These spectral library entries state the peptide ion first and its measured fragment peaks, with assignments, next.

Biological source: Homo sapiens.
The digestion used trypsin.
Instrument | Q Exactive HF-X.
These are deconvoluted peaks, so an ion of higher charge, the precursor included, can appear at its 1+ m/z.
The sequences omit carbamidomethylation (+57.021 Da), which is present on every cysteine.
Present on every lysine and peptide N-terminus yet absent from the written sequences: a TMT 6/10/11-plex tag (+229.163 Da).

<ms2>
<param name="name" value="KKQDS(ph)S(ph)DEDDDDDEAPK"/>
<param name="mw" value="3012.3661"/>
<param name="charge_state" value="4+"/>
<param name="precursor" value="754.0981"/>
<mass>473.3300 2145.0251 237.1686 376.2769 1187.7749 230.1709 2029.9982 1914.9725 1799.9430 1440.8455 2127.0110 1684.9171 544.3672 705.3910 2243.0042 1458.8575 1256.7964 2274.0674 102.0552 2718.5007 1325.8184 2881.6980 1702.9268 1569.8903 1897.9250 1782.8925 1932.9843 720.9268 2256.0591 1817.9542 2011.9745 1072.7490 2163.0293 2753.5125 245.0777 2736.5105 2224.9900 1538.8217 587.4304 714.3945</mass>
<I>10000 4924 3840 3496 3281 2527 2028 1758 1703 1630 1560 1503 1317 1200 1188 1077 925 875 822 774 682 562 526 512 508 497 490 483 471 469 466 452 419 378 374 374 372 361 349 336</I>
<label>"y2" "" "y2++" "y1" "b4" "intact tag" "" "" "" "" "" "" "y3" "" "b13-H3PO4" "" "b5-H3PO4" "" "Imm-E" "" "" "" "" "" "b10-H3PO4" "b9-H3PO4" "" "" "" "" "" "b3" "" "" "int(DE)" "" "" "b7-H3PO4" "b1" ""</label>
</ms2>
Estimated probability: 0.99